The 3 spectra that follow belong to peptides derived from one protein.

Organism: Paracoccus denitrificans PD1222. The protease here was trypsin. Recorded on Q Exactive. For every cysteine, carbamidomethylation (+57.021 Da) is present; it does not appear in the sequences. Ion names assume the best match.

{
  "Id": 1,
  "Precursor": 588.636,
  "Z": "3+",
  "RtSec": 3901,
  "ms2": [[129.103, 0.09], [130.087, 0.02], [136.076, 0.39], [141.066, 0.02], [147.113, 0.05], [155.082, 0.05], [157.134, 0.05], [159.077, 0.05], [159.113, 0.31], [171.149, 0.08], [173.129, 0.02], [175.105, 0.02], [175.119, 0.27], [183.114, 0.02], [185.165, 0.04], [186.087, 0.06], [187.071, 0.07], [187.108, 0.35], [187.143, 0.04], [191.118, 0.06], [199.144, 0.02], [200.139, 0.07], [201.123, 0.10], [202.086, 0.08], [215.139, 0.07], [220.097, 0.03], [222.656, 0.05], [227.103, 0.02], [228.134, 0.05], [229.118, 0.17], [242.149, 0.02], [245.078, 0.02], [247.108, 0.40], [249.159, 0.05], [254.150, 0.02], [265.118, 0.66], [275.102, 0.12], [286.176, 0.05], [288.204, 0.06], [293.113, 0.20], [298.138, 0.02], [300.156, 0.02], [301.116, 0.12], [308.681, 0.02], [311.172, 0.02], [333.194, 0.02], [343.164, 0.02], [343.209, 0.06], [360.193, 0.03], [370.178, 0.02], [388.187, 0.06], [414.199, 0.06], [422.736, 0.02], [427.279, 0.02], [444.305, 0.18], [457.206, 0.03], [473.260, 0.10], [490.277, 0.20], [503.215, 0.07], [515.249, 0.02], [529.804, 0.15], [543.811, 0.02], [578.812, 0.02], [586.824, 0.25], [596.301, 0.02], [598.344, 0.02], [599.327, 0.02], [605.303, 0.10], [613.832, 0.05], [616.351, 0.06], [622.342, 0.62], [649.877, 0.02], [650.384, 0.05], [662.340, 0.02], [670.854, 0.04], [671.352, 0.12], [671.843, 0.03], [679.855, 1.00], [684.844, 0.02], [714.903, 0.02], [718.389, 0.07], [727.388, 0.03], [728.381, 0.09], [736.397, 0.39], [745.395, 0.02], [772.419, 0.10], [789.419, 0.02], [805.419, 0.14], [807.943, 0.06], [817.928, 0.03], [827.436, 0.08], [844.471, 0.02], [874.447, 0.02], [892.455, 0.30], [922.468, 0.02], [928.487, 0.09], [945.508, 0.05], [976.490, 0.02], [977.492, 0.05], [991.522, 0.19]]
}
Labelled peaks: 679.855 y12++, 265.118 a2, 622.342 y11++, 736.397 y13++, 136.076 imm Y, 175.119 y1, 586.824 y10++, 293.113 b2, 444.305 y3, 229.118 internal ID, 529.804 y9++, 275.102 b2-H2O, 301.116 internal DAN, 473.260 y8++, 201.123 internal TV, 928.487 y8-NH3, 827.436 y7-NH3, 215.139 internal LT, 187.071 internal DA, 503.215 b4-H2O, 200.139 internal NL-CO, 388.187 b3-H2O, 186.087 internal AN, 414.199 internal IDAN, 616.351 y5, 159.077 internal DA-CO, 945.508 y8, 613.832 y11-NH3++, 228.134 internal NL, 222.656 y3++, 187.143 internal LT-CO, 670.854 y12-H2O++, 727.388 y6-H2O, 817.928 y14++, 599.327 y5-NH3, 844.471 y7, 183.114 internal TV-H2O, 598.344 y5-H2O, 308.681 y5++, 173.129 internal TV-CO, 745.395 y6, 422.736 y7++, 427.279 y3-NH3, 300.156 internal IDA
Proposed sequence: EYIDANLTVEGDLRR (99%)

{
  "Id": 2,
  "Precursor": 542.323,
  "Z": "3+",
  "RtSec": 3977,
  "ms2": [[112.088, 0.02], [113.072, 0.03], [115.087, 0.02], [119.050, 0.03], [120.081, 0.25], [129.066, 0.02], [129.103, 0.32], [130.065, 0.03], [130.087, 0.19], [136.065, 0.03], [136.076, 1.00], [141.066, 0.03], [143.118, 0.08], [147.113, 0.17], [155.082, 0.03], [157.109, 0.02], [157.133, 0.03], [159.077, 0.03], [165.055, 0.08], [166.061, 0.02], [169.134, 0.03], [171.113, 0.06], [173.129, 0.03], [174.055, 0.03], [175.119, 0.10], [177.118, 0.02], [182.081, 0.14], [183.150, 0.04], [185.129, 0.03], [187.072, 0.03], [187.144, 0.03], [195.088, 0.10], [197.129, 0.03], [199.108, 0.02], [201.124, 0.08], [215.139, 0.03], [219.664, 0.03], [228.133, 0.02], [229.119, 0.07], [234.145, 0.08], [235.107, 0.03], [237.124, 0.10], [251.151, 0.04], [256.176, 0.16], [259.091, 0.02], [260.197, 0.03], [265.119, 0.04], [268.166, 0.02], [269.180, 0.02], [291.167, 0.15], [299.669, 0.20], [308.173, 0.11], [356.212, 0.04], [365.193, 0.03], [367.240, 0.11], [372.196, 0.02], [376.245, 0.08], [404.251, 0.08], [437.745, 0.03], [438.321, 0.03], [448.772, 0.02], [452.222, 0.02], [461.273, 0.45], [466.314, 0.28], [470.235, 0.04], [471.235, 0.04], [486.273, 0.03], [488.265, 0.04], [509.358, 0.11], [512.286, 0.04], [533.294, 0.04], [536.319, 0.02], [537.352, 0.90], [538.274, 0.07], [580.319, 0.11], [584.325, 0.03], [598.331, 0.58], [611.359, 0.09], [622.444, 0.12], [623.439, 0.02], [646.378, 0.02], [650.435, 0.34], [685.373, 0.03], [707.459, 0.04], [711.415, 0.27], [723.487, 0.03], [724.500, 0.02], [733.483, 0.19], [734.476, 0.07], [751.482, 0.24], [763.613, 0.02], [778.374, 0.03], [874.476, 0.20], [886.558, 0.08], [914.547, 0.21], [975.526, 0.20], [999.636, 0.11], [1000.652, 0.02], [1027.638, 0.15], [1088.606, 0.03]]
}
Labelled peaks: 136.076 imm Y, 537.352 b5, 598.331 y6, 461.273 y5, 650.435 b6, 129.103 y1-H2O, 466.314 b4, 711.415 y7, 120.081 b2-NH3++, 751.482 b7, 914.547 b8, 299.669 y6++, 975.526 y9, 874.476 y8, 130.087 y1-NH3, 147.113 y1, 256.176 b2, 1027.638 b9, 291.167 y3, 622.444 a6, 999.636 a9, 509.358 a5, 367.240 b7-H2O++, 308.173 internal IHG, 237.124 internal TY-CO, 195.088 internal HG, 611.359 b11++, 376.245 b7++, 234.145 y2, 143.118 internal GI-CO, 404.251 y4, 171.113 internal GI, 251.151 internal IH, 471.235 internal YIHG, 265.119 internal TY, 488.265 y9++, 356.212 y7++, 197.129 internal VP, 185.129 internal IA, 215.139 internal LT, 1088.606 y10, 169.134 internal VP-CO, 437.745 y8++, 187.144 internal LT-CO, 157.133 internal IA-CO, 723.487 a7, 365.193 internal HGIG, 438.321 a4, 536.319 parent-H2O+++, 177.118 b3++, 112.088 imm R-NH3, 228.133 internal GIG, 269.180 b5++, 448.772 b8-H2O++
Proposed sequence: RVPIALTYIHGIGSK (99%)

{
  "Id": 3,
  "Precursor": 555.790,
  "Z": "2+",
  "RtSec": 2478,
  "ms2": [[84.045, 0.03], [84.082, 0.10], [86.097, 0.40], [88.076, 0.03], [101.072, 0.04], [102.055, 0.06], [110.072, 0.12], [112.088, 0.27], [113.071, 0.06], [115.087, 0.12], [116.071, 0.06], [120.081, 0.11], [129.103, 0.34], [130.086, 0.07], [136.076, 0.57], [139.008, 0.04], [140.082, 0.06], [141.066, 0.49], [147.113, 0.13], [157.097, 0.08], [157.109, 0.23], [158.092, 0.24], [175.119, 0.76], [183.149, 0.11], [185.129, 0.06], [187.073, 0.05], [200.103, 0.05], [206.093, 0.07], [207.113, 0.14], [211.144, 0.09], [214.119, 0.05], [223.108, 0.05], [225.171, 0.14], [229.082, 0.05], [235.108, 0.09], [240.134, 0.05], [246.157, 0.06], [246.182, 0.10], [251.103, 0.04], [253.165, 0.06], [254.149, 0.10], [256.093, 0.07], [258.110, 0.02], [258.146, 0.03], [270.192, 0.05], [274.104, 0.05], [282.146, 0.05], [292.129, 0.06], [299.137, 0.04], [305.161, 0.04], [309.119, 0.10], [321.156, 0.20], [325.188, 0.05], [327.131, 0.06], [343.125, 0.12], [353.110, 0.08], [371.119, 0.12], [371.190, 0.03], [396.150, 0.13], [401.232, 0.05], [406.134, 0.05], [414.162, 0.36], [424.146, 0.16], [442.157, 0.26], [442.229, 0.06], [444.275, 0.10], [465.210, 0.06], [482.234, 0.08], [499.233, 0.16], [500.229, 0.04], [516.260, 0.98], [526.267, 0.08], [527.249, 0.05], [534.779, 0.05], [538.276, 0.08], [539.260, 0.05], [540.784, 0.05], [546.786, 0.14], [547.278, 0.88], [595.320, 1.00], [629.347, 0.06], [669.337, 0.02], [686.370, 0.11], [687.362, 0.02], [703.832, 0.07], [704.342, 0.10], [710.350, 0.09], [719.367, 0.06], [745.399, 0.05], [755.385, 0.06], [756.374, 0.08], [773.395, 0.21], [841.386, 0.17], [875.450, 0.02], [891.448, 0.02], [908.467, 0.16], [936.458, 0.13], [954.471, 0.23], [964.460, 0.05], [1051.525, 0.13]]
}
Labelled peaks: 595.320 y5, 516.260 b4, 547.278 parent-NH3++, 175.119 y1, 136.076 imm Y, 86.097 imm L/I, 112.088 imm R-NH3, 158.092 y1-NH3, 157.109 y1-H2O, 954.471 y8, 773.395 b7, 321.156 y2-NH3, 841.386 y7, 499.233 b4-NH3, 908.467 a8, 546.786 parent-H2O++, 936.458 b8, 686.370 b6, 710.350 y6, 756.374 b7-NH3, 482.234 y4, 629.347 b5, 755.385 b7-H2O, 465.210 y4-NH3, 253.165 b2-NH3, 270.192 b2, 240.134 internal LGS-H2O, 745.399 a7, 223.108 internal SY-CO, 401.232 b3, 251.103 internal SY, 258.146 internal LGS, 669.337 b6-NH3
Proposed sequence: RLMDLGSYR (99%)

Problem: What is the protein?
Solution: Small ribosomal subunit protein uS13 (rpsM, A1B050).

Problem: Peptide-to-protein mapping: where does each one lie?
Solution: RVPIALTYIHGIGSK (14-28), EYIDANLTVEGDLRR (58-72), RLMDLGSYR (80-88).

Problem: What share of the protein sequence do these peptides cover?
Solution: 32%, that is 39 of 122 residues.